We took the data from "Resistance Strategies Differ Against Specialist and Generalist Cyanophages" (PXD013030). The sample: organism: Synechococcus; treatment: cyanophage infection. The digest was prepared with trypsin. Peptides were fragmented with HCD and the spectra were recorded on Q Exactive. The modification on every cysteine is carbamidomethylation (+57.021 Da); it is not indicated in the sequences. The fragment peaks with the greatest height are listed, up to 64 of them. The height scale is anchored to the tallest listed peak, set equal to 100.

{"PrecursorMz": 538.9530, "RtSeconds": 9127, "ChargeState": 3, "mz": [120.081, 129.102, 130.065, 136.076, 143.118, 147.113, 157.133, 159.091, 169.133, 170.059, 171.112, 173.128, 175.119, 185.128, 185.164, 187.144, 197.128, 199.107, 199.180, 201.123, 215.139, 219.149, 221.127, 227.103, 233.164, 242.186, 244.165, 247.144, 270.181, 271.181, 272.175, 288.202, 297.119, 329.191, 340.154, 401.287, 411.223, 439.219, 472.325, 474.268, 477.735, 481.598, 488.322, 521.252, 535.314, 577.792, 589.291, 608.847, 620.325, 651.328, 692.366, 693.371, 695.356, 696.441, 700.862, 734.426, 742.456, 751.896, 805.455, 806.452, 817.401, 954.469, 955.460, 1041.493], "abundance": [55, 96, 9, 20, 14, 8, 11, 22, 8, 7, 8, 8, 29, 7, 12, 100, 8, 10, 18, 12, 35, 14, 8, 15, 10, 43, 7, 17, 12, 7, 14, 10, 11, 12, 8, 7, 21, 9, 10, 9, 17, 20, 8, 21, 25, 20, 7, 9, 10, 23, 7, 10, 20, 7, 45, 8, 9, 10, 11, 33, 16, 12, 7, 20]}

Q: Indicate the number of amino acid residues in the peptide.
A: 14 residues long.

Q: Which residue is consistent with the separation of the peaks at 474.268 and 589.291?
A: Subtraction gives 115.023, which matches the residue mass of aspartate (D) (115.027).

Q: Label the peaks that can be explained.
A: 120.081 (imm. F); 175.119 (y1); 187.144 (a2); 197.128 (b2-H2O); 215.139 (b2); 474.268 (y4); 477.735 (y8 2+); 521.252 (y9 2+); 577.792 (y10 2+); 589.291 (y5); 651.328 (y11 2+); 700.862 (y12 2+); 817.401 (y7); 954.469 (y8); 1041.493 (y9)

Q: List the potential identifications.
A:
* TIVFISHDLDEAVR (99%)